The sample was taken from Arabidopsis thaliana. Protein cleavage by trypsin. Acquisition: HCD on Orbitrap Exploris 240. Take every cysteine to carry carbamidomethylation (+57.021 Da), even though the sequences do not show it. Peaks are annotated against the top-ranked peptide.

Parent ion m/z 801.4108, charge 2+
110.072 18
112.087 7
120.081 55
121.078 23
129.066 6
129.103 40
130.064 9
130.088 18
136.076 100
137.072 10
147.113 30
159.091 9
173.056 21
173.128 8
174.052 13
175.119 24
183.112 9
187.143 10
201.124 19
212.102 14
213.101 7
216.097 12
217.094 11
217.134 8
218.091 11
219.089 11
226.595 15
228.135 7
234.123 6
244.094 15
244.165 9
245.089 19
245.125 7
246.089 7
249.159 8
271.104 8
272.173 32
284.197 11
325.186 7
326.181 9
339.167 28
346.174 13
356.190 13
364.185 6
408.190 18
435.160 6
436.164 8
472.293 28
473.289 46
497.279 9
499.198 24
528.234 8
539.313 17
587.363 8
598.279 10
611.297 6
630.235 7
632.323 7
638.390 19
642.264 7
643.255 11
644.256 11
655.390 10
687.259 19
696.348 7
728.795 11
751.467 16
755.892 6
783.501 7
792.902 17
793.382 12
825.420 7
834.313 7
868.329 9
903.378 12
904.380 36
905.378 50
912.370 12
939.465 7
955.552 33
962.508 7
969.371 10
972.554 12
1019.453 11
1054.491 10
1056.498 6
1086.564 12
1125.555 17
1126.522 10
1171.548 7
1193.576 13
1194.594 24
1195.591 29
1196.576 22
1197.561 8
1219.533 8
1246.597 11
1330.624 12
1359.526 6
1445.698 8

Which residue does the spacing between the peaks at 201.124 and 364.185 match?
The match is tyrosine (Y): gap 163.061, residue mass 163.063.

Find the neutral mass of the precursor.
The calculation (m/z − 1.00728) × 2 returns 1600.807 Da.

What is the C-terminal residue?
Lysine, symbol K.

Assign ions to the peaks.
* 147.11 = y1 +K
* 611.30 = y5
* 825.42 = y7 +LT
* 939.47 = y8 +N
* 1054.49 = y9 +D
* 1125.56 = y10 +A
* 201.12 = b2 +IS
* 364.19 = b3 +Y
* 129.10 = y1-H2O
* 130.09 = y1-NH3
* 183.11 = b2-H2O
* 346.17 = b3-H2O
* 173.13 = a2
* 792.90 = prec-NH3(2+)
* 120.08 = F immonium
* 136.08 = Y immonium

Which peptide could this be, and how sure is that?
{"ISYLADNLTTSFEK": "near certain"}

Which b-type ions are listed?
b2 and b3.

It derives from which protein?
Protein PLASTID MOVEMENT IMPAIRED 2 (PMI2, Q9C9N6), residues 354 to 367 (other genes whose proteins hold it: 2).